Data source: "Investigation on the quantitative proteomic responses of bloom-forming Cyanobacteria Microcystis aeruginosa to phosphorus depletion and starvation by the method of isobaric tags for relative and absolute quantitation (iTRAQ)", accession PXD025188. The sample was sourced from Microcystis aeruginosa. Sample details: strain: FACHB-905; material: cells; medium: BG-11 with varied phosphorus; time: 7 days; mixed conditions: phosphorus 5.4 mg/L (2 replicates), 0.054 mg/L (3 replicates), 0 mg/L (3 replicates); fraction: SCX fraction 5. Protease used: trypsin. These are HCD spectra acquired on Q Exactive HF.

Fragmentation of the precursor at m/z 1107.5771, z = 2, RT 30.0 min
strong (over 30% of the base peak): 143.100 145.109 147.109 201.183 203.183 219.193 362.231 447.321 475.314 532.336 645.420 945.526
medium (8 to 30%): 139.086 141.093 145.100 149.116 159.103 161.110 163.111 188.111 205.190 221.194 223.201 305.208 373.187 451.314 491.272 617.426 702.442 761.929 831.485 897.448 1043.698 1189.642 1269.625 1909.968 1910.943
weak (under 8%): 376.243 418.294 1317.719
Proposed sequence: (+304.21)-GLGIGENPFQK(+304.21)DDDT
Confidence: very strong
Modified residues: an iTRAQ 8-plex tag on the N-terminus and an iTRAQ 8-plex tag on K11 | Molecular formula: C82[13C]14H152N24[15N]2O33 | Matched intensity: 42% | Bond coverage: 9 of 14 | Protein match: Isopropylmalate/homocitrate/citramalate synthase (MAE_31400, B0JLD8) | Residues: 84-98 | Neutral mass: 2213.140 Da
What each peak is: {"362.23": "b1", "373.19": "PFQ internal", "447.32": "a2", "475.31": "b2", "532.34": "b3", "617.43": "a4", "645.42": "b4", "702.44": "b5", "831.49": "b6", "897.45": "y5", "945.53": "b7", "1189.64": "b9", "1269.63": "y8", "1317.72": "b10"}